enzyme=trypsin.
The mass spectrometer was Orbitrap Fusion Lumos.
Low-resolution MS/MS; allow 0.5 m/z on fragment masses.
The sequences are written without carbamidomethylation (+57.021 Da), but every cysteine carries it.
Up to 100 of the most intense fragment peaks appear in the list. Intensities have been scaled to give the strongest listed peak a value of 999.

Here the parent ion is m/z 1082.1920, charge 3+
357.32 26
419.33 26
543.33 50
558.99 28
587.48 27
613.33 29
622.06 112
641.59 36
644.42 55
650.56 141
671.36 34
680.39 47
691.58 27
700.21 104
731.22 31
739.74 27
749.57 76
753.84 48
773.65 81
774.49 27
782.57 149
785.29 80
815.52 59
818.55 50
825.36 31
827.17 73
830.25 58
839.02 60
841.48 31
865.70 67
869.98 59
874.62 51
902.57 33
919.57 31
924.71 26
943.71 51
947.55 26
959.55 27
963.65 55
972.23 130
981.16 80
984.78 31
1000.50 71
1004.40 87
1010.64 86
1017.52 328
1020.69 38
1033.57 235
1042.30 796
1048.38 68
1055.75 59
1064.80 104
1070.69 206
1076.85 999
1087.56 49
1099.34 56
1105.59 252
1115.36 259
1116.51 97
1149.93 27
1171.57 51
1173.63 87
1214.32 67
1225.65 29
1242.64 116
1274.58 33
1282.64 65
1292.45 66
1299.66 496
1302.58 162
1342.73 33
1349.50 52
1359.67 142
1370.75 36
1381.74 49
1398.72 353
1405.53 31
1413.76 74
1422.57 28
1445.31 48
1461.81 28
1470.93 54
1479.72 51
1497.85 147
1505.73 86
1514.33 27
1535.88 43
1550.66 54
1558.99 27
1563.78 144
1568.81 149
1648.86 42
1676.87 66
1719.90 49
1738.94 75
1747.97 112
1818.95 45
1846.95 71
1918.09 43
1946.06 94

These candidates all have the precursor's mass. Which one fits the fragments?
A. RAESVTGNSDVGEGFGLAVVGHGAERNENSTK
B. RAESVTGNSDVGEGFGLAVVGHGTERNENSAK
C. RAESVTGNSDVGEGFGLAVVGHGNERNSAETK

Select B (RAESVTGNSDVGEGFGLAVVGHGTERNENSAK).

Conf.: firm
Peak assignments: 357.32 [b3], 419.33 [y4], 543.33 [b5], 587.48 [b12²⁺], 622.06 [y11²⁺], 644.42 [b6], 650.56 [y12²⁺], 680.39 [b14²⁺], 700.21 [y13²⁺], 749.57 [y14²⁺], 773.65 [b16-H2O²⁺], 782.57 [b16²⁺], 785.29 [y15²⁺], 815.52 [b8], 818.55 [y7], 839.02 [b17²⁺], 841.48 [y16²⁺], 869.98 [y17²⁺], 902.57 [b9], 943.71 [y18²⁺], 947.55 [y8], 972.23 [y19²⁺], 981.16 [b29³⁺], 1000.50 [b10-NH3], 1017.52 [b10], 1033.57 [b31³⁺], 1070.69 [b22²⁺], 1087.56 [y10-H2O], 1105.59 [y10], 1173.63 [b12], 1214.32 [b25²⁺], 1225.65 [y11-NH3], 1242.64 [y11], 1282.64 [y12-NH3], 1299.66 [y12], 1302.58 [b13], 1359.67 [b14], 1381.74 [y13-NH3], 1398.72 [y13], 1413.76 [b28²⁺], 1470.93 [b29²⁺], 1497.85 [y14], 1514.33 [b30²⁺], 1563.78 [b16], 1568.81 [y15], 1676.87 [b17], 1738.94 [y17], 1747.97 [b18], 1846.95 [b19], 1946.06 [b20]